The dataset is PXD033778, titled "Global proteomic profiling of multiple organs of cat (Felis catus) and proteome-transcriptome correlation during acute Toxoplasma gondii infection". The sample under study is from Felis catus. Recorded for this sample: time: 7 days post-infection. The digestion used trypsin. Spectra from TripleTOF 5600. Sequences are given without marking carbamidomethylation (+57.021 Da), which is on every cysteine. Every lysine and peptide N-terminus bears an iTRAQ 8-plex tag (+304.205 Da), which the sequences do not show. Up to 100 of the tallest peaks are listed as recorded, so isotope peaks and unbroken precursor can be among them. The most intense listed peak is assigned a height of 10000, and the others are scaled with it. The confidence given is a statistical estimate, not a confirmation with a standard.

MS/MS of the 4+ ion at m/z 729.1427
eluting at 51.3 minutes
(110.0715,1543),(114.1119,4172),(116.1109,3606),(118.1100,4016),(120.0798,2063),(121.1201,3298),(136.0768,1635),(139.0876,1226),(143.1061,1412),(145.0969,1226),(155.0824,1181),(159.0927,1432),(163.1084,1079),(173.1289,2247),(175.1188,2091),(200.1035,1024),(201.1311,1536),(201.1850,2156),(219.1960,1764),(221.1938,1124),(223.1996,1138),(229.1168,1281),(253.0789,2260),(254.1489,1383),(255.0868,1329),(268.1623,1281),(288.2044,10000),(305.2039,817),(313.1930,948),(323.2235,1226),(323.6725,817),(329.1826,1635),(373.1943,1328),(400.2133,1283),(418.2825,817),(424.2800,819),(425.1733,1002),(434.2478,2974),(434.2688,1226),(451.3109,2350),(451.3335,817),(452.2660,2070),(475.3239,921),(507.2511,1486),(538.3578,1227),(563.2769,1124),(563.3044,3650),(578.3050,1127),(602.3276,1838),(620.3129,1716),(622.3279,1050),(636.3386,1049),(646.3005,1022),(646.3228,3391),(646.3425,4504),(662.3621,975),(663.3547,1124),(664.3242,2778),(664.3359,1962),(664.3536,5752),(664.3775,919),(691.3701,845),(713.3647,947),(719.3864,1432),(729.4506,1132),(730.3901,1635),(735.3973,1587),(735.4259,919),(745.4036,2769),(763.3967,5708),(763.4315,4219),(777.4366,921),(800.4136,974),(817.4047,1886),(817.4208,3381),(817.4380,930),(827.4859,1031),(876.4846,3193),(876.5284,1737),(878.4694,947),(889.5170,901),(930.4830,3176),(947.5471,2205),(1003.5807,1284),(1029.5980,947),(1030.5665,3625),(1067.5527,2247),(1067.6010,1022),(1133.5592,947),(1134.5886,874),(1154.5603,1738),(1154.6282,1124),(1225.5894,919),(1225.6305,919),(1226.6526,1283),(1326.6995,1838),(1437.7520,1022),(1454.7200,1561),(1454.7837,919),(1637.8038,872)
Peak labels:
175.1188	y_1 +R
288.2044	y_2 +L
602.3276	y_5 +QAD
817.4208	y_7 +SQ
930.4830	y_8 +L
1067.5527	y_9 +H
1225.6305	y_11 +AS
1326.6995	y_12 +T
1454.7200	y_13 +Q
434.2478	b_1 +E
563.3044	b_2 +E
664.3536	b_3 +T
876.4846	b_5 +VL
947.5471	b_6 +A
713.3647	y_6-NH3
400.2133	y_7-H2O^2+
646.3425	b_3-H2O
745.4036	b_4-H2O
1030.5665	b_7-H2O
636.3386	a_3
329.1826	int. TVQ
110.0715	H immonium
114.1119	tag reporter
116.1109	tag reporter
118.1100	tag reporter
121.1201	tag reporter
Best candidate: EETVLATVQALQTASHLSQQADLR - 0.99
PTMs: only the fixed ones
Intensity explained: 42%
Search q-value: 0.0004
Protein match: Dolichyl-diphosphooligosaccharide--protein glycosyltransferase subunit 2 (RPN2, A0ABI8AH34)
Order not fixed by the main ion series: V4-L5, T7-L11, A14-S15, S18-Q19, Q20-D22